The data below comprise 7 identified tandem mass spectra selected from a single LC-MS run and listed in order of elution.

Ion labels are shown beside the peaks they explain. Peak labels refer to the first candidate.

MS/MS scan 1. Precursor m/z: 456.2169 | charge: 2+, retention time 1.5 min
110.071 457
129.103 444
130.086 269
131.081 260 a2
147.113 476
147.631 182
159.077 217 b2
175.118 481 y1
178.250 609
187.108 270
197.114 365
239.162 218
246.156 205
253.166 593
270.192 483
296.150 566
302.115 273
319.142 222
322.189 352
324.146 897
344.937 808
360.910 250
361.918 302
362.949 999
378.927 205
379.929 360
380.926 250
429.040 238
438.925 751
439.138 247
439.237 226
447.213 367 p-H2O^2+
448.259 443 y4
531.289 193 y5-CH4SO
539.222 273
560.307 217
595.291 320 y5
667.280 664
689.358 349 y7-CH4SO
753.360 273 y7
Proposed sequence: GTGTM(+15.99)TATR - 0.99

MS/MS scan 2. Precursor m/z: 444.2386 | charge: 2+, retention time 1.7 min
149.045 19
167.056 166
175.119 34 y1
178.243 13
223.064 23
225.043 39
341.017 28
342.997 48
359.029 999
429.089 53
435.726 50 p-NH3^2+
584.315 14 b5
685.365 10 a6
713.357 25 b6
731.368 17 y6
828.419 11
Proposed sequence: RQEVAER - 0.90
Protein: Transcription elongation factor GreA (greA, Q2RM50) | Organism: Moorella thermoacetica

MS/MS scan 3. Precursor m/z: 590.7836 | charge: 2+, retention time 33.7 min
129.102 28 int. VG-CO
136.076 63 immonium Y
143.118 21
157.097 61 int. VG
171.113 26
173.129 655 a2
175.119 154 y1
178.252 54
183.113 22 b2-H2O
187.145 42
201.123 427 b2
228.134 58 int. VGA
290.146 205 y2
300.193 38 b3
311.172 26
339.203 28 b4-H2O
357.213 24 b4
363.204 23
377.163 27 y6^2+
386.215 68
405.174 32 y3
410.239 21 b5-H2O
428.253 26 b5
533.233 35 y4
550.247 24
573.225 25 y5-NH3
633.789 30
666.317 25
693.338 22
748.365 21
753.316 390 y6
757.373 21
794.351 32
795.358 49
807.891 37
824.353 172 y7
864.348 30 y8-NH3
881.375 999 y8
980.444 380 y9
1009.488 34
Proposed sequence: SLVGAYGQDDR - 0.99

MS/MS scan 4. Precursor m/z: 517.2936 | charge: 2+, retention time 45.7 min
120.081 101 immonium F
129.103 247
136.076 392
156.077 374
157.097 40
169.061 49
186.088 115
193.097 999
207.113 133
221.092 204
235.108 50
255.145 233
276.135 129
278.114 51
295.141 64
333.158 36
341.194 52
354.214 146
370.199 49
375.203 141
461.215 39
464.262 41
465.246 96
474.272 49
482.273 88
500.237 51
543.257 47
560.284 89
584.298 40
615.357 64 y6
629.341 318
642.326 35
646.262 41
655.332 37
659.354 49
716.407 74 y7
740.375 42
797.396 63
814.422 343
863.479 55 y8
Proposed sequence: VAFTALNAAR - 0.90

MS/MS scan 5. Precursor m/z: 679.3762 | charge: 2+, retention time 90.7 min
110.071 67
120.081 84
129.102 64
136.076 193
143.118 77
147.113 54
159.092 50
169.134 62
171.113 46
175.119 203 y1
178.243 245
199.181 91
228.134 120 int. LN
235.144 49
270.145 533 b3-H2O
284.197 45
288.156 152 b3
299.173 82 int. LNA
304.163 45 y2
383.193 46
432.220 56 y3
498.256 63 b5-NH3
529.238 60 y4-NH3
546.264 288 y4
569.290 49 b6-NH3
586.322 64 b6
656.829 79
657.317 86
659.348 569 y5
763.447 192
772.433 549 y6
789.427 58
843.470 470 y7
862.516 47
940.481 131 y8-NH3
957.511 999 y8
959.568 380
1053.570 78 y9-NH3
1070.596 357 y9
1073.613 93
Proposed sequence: SSLLNALLNQER - 0.99

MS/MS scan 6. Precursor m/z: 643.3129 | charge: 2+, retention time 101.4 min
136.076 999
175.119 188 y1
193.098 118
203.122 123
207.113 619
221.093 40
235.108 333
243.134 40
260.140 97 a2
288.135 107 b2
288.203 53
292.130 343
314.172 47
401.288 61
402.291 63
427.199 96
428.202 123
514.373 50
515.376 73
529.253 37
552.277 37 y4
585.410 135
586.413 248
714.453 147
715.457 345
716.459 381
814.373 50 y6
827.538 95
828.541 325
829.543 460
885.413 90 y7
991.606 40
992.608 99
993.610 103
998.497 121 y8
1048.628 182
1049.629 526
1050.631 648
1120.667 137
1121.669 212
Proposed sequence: TWLAFDFTER - 0.90
Protein: Uncharacterized protein (MOOR_16020, A0A1J5JPN4) | Organism: Neomoorella thermoacetica

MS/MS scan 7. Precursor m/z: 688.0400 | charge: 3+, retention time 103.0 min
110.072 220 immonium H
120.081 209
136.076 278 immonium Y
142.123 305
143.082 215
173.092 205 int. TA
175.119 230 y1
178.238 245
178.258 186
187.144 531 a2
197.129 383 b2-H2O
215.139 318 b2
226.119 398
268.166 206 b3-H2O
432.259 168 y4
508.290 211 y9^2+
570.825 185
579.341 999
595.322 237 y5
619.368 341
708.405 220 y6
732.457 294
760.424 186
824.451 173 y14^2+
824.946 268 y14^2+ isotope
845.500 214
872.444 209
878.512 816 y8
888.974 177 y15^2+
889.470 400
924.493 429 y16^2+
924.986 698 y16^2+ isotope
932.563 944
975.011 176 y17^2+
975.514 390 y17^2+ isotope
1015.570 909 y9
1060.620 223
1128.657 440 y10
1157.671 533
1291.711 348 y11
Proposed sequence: LTAEENLYLHGLLYGLSR - 0.99

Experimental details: The analysed material came from Moorella thermoacetica ATCC 39073. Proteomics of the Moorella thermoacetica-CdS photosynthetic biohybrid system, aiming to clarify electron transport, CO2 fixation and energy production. Sample conditions: strain: ATCC 39073. Peptides were generated by digestion with trypsin. Acquired on Orbitrap Fusion Lumos with HCD.